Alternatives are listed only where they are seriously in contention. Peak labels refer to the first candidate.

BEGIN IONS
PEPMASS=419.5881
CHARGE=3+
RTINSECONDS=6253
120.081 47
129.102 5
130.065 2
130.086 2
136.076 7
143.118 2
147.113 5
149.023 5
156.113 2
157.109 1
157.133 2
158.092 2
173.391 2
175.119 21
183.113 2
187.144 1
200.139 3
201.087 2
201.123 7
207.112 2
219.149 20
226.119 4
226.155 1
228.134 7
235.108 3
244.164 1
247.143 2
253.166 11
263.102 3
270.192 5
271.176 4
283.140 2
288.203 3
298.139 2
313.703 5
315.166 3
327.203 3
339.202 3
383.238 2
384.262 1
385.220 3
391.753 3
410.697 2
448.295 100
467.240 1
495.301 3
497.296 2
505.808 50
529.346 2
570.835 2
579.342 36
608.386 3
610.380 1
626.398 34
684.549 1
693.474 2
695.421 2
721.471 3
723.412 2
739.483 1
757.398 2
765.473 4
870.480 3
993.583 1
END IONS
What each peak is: 175.119 is y1 +R, 288.203 is y2 +I, 529.346 is y5 +GAI, 626.398 is y6 +P, 313.703 is y6^2+, 391.753 is y7^2+ +R, 448.295 is y8^2+ +L, 505.808 is y9^2+ +D, 579.342 is y10^2+ +F, 247.143 is b2 +VF, 157.109 is y1-H2O, 158.092 is y1-NH3, 270.192 is y2-H2O, 271.176 is y2-NH3, 384.262 is y3-NH3, 765.473 is y7-NH3, 383.238 is y7-NH3^2+, 993.583 is y9-NH3, 497.296 is y9-NH3^2+, 570.835 is y10-NH3^2+, 219.149 is a2, 226.119 is PGA internal, 235.108 is FD-CO internal, 263.102 is FD internal, 339.202 is PGAI internal, 385.220 is DLR internal, 120.081 is Imm-F
Matches: {"VFDLRPGAIIR": 0.99}
Modified residues: none
Chemical formula: C58H97N17O14
Calculated monoisotopic mass: 1255.7401 Da
Error: +1.9 ppm
Share of listed intensity explained: 77%
Precursor neutral mass: 1255.742 Da
Order not fixed by the main ion series: G7-I9

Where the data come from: Protease: trypsin. MS2 spectra: HCD, acquired on Orbitrap Fusion.